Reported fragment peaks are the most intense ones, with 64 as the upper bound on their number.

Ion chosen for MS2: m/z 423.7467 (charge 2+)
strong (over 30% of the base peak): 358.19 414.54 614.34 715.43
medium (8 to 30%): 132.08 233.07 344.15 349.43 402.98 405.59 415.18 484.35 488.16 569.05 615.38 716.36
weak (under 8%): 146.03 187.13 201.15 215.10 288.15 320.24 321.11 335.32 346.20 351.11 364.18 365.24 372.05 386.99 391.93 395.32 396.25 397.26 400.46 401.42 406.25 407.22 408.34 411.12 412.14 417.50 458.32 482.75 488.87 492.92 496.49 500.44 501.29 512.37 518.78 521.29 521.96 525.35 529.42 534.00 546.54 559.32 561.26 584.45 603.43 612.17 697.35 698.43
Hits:
1. RMVNITL - 0.40
2. MRVNITL - 0.35
Peak annotations (best match): y1 (132.08), y2-18 (215.10), y2 (233.07), b2 (288.15), y3 (346.20), b6^2+ (358.19), precursor-18^2+ (414.54), b4 (501.29), y5 (559.32), b5 (614.34), b5 isotope (615.38), b6-18 (697.35), b6 (715.43), b6 isotope (716.36)

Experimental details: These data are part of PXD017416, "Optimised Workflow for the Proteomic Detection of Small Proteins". The sample was taken from Bacillus subtilis subsp. subtilis str. 168. The peptides come from proteins digested with trypsin. The technique used to fragment the peptides was CID. Fragment m/z values are accurate only to about 0.5.